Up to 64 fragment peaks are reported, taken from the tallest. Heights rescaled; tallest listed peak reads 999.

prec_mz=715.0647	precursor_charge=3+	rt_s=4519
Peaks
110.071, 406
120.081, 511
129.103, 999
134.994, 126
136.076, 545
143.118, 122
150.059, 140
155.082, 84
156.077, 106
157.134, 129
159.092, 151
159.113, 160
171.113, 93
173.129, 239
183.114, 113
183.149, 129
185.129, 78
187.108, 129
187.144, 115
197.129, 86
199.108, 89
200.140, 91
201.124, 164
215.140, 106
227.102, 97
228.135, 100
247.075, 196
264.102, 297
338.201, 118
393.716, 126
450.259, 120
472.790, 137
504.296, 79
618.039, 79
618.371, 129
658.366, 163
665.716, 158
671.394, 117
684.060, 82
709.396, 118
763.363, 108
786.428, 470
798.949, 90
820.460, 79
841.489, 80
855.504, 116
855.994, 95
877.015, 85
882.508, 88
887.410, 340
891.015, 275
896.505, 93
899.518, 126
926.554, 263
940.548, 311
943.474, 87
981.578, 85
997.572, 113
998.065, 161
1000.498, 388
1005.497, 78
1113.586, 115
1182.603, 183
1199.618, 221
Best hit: SLRFPGQLNADLRKLAVNM, probability 99%
Monoisotopic mass: 2142.1732 Da; Precursor error: -0.4 ppm; Intensity explained: 48%; Backbone bonds with an ion: 12 of 18; Observed mass: 2142.172 Da; Residues whose order the peaks leave open: S1-L2, R3-F4, P5-G6, N9-D11, L12-R13
Explained peaks:
120.081 → imm. F
143.118 → internal AV-28
150.059 → y1
155.082 → internal PG
157.134 → internal LA-28
171.113 → internal AV
173.129 → a2
183.114 → b2-18
185.129 → internal LA
200.140 → internal LN-28
201.124 → b2
228.135 → internal LN
247.075 → y2-17
264.102 → y2
338.201 → y6^2
393.716 → b7^2
450.259 → b8^2
472.790 → y8^2
504.296 → b4
658.366 → b6
709.396 → precursor-17^3
786.428 → b7
798.949 → b14^2
820.460 → y15^2
855.504 → b15^2
882.508 → b16-17^2
891.015 → b16^2
899.518 → b8
940.548 → b17^2
997.572 → b18^2
1182.603 → b11-17
1199.618 → b11

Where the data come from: Species listed for the study: Escherichia coli and Homo sapiens. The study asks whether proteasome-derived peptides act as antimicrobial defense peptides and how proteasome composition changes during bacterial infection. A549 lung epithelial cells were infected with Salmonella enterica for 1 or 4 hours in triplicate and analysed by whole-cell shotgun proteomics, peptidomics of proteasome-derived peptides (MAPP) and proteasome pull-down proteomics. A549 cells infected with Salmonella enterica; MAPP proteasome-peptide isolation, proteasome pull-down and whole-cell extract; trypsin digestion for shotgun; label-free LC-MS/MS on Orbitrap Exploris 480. Was there a digestion step? No, the peptides were measured without protease treatment. Acquisition details: instrument Orbitrap Exploris 480, fragmentation HCD.